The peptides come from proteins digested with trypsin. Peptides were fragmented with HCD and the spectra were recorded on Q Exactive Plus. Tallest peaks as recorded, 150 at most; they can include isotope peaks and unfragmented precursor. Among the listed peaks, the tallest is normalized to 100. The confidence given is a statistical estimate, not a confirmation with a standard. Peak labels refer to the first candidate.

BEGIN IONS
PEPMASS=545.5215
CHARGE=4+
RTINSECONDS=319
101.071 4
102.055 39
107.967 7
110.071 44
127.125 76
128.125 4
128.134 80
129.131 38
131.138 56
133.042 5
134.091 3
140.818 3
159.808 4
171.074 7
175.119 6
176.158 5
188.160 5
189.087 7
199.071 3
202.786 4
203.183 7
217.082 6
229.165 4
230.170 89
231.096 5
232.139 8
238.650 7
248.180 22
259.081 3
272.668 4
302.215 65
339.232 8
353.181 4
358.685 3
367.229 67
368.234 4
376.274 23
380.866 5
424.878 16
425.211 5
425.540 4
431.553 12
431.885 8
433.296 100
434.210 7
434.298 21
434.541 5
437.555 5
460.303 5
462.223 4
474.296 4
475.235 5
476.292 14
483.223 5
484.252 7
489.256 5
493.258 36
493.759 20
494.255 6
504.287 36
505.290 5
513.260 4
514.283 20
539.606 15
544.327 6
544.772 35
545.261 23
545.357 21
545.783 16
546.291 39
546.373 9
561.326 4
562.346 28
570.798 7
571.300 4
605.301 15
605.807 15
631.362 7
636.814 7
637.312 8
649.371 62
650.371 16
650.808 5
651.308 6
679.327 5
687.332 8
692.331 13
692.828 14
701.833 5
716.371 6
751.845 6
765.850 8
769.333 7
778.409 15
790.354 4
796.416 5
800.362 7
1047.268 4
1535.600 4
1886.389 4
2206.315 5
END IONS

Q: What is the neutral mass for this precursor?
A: The m/z less the proton mass (1.00728), all multiplied by 4, is 2178.057 Da.

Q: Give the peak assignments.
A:
102.055  imm E
110.071  imm H
127.125  reporter ion
128.125  reporter ion
128.134  reporter ion
129.131  reporter ion
131.138  reporter ion
133.042  imm C(cam)
189.087  internal-ES-28
199.071  internal-ES-18
217.082  internal-ES
230.170  tag ion
231.096  internal-TE
272.668  y(3)-18^2+
339.232  a(1)
358.685  b(4)^2+
367.229  b(1)
368.234  b(1) M+1
376.274  y(1)
380.866  b(8)^3+
433.296  y(2)
434.210  b(9)^3+
434.298  y(2) M+1
434.541  b(9)^3+ M+1
476.292  a(2)
504.287  b(2)
505.290  b(2) M+1
544.327  y(3)-18
562.346  y(3)
570.798  b(8)^2+
571.300  b(8)^2+ M+1
631.362  y(4)-18
649.371  y(4)
650.371  y(4) M+1
650.808  b(9)^2+
651.308  b(9)^2+ M+1
692.331  b(10)-18^2+
692.828  b(10)-17^2+
716.371  b(4)
765.850  b(11)^2+
778.409  y(5)
800.362  b(12)-18^2+

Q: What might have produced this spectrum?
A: [+229.1629]-HHPDRNPGC[+57.0215]TESEGK[+229.1629]
Match confidence: 99%
Other possibilities: none in contention

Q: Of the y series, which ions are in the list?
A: y1, y2, y3, y4 and y5.

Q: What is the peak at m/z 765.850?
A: m/z 765.850 is identified as b(11)^2+, representing the first 11 residues (HHPDRNPGCTE), charge 2+.

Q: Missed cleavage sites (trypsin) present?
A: 1 left uncut: after R5.

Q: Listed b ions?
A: b1, b2, b4, b8, b9 and b11.